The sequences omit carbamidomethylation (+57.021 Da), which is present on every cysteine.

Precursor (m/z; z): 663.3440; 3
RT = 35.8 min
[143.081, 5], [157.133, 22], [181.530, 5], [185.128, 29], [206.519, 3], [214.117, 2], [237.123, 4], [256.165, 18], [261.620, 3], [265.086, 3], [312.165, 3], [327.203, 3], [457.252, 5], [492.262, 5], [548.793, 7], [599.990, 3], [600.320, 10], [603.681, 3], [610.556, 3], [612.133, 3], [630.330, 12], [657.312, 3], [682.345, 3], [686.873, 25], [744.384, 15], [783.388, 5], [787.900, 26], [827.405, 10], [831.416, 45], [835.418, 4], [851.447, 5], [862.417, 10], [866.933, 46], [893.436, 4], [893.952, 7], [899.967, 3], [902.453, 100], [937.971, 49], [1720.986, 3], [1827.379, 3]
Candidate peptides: {"IAAASSDLYLRPGSEQPGR": "near certain, 99%"}
PTMs: none
Molecular formula: C85H138N26O29
Calculated mass: 1987.0123 Da
Mass error: -1.1 ppm
Explained intensity: 83%
Backbone bonds with an ion: 11 of 18
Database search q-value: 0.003
From protein: Nuclear receptor corepressor 1 (NCOR1, O75376)
Protein positions: 1729-1747
Taxon: Homo sapiens
Measured neutral mass: 1987.010 Da
Peak labels: {"143.081": "AA internal", "157.133": "a2", "185.128": "b2", "214.117": "AAA internal", "256.165": "b3", "312.165": "y3-NH3", "327.203": "b4", "457.252": "y4", "548.793": "y10++", "630.330": "y11++", "686.873": "y12++", "744.384": "y13++", "787.900": "y14++", "827.405": "y8", "831.416": "y15++", "866.933": "y16++", "893.436": "y17-H2O++", "902.453": "y17++", "937.971": "y18++"}

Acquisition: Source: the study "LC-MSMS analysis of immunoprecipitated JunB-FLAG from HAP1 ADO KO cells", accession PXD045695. The material is from Homo sapiens. Experimental condition: strain: HAP1; material: cells; genotype: ADO knockout, transfected with JUNB-FLAG plasmid; health: chronic myelogenous leukemia derived cell line; treatment: non-targeting control siRNA; dose: 25 nM siRNA; medium: IMDM; extract: JUNB-FLAG immunoprecipitation (Flag-Trap), Arg-C digest. Data were collected with HCD fragmentation on Orbitrap Eclipse.